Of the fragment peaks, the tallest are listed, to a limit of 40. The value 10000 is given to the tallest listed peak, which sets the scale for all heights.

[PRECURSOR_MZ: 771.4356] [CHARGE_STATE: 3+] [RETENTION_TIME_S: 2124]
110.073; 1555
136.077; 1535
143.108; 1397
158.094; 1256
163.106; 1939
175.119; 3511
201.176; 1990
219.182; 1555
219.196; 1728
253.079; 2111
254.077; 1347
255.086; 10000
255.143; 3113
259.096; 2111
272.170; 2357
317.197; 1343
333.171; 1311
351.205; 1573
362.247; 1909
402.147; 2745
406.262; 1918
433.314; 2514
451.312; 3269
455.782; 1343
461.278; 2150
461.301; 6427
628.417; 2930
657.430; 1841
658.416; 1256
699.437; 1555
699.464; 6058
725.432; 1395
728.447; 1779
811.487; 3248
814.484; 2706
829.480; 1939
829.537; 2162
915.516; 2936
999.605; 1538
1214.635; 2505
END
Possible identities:
#1 [iTRAQ8plex]-GVPVATVAVNNATN[Deamidated]AGLLAVR | 0.85
#2 anything else | 0.15
Modifications: an iTRAQ 8-plex tag on the N-terminus and deamidation on N14
Molecular formula: C94[13C]7H174N29[15N]O31
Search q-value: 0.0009
Precursor neutral mass: 2311.285 Da
Order not shown by the fragments: G1-V2, P3-V4, T6-A8, N10-A12, G16-V20
Fragment ions:
- 158.094: y_1-NH3
- 175.119: y_1
- 433.314: a_2
- 461.301: b_2
- 628.417: y_6
- 657.430: b_4
- 699.464: y_7
- 728.447: b_5
- 811.487: b_6-H2O
- 814.484: y_8
- 915.516: y_9
- 999.605: b_8
- 1214.635: y_12

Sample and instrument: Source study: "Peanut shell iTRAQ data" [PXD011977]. Derived from Arachis hypogaea. Recorded for this sample: run type: fraction series; material: shell; extract: high-pH reversed-phase peptide fraction; itraq channels: mixed treatment conditions. The proteins were cleaved with trypsin. Spectra were acquired on TripleTOF 5600.